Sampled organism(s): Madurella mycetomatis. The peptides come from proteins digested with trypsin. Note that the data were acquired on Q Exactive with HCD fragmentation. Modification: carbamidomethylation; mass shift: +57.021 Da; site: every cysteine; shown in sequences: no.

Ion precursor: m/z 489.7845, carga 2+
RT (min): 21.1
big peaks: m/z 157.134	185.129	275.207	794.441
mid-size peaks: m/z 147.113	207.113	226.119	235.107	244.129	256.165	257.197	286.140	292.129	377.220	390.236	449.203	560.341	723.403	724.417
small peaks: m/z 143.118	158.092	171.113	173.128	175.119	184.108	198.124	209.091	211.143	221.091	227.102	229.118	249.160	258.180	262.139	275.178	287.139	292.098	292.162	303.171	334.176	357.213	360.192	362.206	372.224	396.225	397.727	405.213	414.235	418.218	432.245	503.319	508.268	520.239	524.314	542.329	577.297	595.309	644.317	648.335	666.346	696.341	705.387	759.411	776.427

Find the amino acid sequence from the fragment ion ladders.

The precursor appears at m/z 489.7845 with charge 2+; its neutral mass is 977.554 Da.

y series read C-terminus first; origin at water plus a proton (19.018):
y1 147.113: +128.095 = K
y2 275.207: +128.094 = K
y3 390.236: +115.029 = D
y4 503.319: +113.083 = L/I
y5 560.341: +57.022 = G
y6 723.403: +163.062 = Y
y7 794.441: +71.038 = A
Final y -> MH+: 184.12 = a gap consistent with A + L/I

The b ladder begins at 1.007 (a proton) and is read from the N-terminus:
b2 185.129: +184.122 = a gap consistent with A + L/I
b3 256.165: +71.036 = A

That gives [gap 184.122]AYGLDKK; these steps do not settle the rest. I and L are not distinguished.

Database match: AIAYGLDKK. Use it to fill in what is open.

AI weighs 184.121, for the gap of 184.122.
The peptide's calculated mass is 977.555 Da.

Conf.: 99%
Peaks accounted for: 147.113: y1, 275.207: y2, 390.236: y3, 503.319: y4, 560.341: y5, 723.403: y6, 362.206: y6++, 794.441: y7, 397.727: y7++, 185.129: b2, 256.165: b3, 257.197: y2-H2O, 258.180: y2-NH3, 372.224: y3-H2O, 542.329: y5-H2O, 705.387: y6-H2O, 776.427: y7-H2O, 157.134: a2, 143.118: int. GL-CO, 171.113: int. GL, 207.113: int. AY-CO, 221.091: int. YG, 229.118: int. LD, 235.107: int. AY, 244.129: int. DK, 286.140: int. GLD, 292.129: int. AYG, 334.176: int. YGL, 357.213: int. LDK, 405.213: int. IAYG, 414.235: int. GLDK, 449.203: int. YGLD